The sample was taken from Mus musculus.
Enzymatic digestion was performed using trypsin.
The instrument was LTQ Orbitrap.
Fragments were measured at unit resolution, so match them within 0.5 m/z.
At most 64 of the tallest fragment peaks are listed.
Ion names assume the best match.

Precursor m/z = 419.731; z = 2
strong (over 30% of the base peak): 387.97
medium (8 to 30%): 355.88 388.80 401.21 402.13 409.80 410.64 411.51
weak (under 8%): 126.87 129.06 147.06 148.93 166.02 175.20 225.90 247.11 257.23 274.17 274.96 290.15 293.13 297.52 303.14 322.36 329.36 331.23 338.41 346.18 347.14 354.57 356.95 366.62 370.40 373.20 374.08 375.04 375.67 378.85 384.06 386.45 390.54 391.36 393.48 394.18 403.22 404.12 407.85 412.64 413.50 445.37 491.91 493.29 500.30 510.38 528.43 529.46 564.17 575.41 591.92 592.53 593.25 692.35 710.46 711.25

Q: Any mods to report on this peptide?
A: Yes, it has oxidation on M2 and oxidation on M3.

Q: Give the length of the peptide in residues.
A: 7 residues long.

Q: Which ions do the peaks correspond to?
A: [(129.06, "y1-H2O"), (274.96, "y2"), (410.64, "precursor-H2O++"), (493.29, "b4"), (564.17, "b5"), (692.35, "b6")]

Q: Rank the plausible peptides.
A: VM(+15.99)M(+15.99)VAKK
ID confidence: 99%

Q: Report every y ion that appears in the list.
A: y2.